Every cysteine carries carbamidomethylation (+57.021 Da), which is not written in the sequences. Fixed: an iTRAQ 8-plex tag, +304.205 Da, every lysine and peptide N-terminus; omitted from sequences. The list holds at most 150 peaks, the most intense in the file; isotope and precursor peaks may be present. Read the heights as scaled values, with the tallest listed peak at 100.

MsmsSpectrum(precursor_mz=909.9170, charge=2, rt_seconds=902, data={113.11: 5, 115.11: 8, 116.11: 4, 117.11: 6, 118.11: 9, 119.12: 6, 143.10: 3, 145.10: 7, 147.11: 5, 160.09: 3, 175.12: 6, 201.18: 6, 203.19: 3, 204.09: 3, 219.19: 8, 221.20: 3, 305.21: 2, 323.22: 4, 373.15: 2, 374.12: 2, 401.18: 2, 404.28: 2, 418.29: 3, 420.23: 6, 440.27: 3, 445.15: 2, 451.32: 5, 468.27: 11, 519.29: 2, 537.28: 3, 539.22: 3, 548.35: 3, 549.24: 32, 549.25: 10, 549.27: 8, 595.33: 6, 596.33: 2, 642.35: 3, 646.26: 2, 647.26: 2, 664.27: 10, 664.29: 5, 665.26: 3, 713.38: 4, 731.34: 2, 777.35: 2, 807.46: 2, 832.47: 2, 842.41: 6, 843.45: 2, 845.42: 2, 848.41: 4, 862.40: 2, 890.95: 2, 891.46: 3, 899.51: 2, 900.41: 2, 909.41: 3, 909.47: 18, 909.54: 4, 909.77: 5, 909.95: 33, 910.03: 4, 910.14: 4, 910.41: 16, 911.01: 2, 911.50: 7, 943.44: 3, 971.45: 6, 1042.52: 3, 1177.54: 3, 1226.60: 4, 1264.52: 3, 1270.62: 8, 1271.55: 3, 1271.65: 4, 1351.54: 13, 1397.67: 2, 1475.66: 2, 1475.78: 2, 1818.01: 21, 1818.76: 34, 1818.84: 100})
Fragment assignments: 175.12 y1, 549.24 y5, 664.27 y6, 777.35 y7, 1264.52 y12, 468.27 b1, 642.35 b3, 713.38 b4, 842.41 b5, 971.45 b6, 1270.62 b9, 646.26 y6-H2O, 440.27 a1, 1818.84 precursor, 305.21 intact tag, 113.11 reporter, 115.11 reporter, 116.11 reporter, 117.11 reporter, 118.11 reporter, 119.12 reporter
Peptide call: YSSAEEALN(+0.98)GGMER
Confidence in the match: firm, 99%
Also possible: nothing close
Modified residues: deamidation on N9; Formula: C68[13C]7H119N20[15N]O29S; Precursor error: -11.8 ppm; Explained intensity: 42%; Cleavages seen: 10 of 13; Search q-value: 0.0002

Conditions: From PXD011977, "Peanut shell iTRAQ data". Species of origin: Arachis hypogaea. Sample details: run type: fraction series; material: shell; extract: high-pH reversed-phase peptide fraction; itraq channels: mixed treatment conditions. Digestion: trypsin. Spectrometer: TripleTOF 5600.